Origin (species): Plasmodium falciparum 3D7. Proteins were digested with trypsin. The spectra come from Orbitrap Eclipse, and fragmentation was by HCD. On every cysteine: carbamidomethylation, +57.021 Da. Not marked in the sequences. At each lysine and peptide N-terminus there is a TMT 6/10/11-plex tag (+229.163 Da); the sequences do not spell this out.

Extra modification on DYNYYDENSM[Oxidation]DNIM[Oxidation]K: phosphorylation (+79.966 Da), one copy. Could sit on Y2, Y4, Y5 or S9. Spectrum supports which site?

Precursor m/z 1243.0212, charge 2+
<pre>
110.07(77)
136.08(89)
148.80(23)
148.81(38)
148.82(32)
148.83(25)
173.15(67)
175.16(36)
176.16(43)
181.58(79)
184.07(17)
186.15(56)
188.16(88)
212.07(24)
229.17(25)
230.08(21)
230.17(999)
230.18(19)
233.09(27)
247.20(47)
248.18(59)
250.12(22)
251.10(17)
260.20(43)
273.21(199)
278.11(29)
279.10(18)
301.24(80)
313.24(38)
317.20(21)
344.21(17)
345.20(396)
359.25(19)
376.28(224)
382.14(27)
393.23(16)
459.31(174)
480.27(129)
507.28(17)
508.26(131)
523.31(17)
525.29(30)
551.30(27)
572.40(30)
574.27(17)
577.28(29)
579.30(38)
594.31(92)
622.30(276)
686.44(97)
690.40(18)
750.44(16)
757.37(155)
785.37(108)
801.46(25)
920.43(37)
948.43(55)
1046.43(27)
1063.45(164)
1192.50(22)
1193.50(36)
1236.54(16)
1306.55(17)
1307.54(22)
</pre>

Putting the modification on S9 matches b5 at 948.43, b6 at 1063.45 and b7 at 1192.50; putting it on Y5 does not. Checked against b4 at 785.37, b5 at 948.43 and b6 at 1063.45: S9 fits, no fit for Y4. Modification at S9 explains b2 at 508.26, b3 at 622.30 and b6 at 1063.45; modification at Y2 does not. The position is S9, as in DYNYYDENS[Phospho]M[Oxidation]DNIM[Oxidation]K.

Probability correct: 0.99
Explained peaks: y1 376.28; y2 523.31; y4 750.44; b1 345.20; b2 508.26; b3 622.30; b4 785.37; b5 948.43; b6 1063.45; b7 1192.50; b8 1306.55; y1-NH3 359.25; y2-CH4SO 459.31; y3-CH4SO 572.40; y4-CH4SO 686.44; y5-CH4SO 801.46; b6-NH3 1046.43; a1 317.20; a2 480.27; a3 594.31; a4 757.37; a5 920.43; Imm-Y 136.08; tag ion 230.17; b8 13C 1307.54